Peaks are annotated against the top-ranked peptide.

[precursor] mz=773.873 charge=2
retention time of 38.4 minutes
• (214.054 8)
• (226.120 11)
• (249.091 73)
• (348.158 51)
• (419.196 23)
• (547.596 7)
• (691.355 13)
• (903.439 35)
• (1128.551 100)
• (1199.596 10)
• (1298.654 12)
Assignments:
691.355 → y7
903.439 → y9 +PD
1128.551 → y11 +PQ
1199.596 → y12 +A
1298.654 → y13 +V
249.091 → b2 +TM[Oxidation]
348.158 → b3 +V
419.196 → b4 +A
226.120 → int(PQ)
Best candidate: TM[Oxidation]VAPQPDGLGMSAR
Confidence: probable
Other candidates: none in contention
Modifications: oxidation on M2 | Calculated mass: 1545.7279 Da | Share of listed intensity explained: 96% | Bonds covered: 5 of 14 | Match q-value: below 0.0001

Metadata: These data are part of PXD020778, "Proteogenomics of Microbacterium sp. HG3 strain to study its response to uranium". Organism of origin: Microbacterium sp. Experimental condition: strain: HG3. The proteins had been digested by trypsin. Spectra were acquired on Q Exactive HF.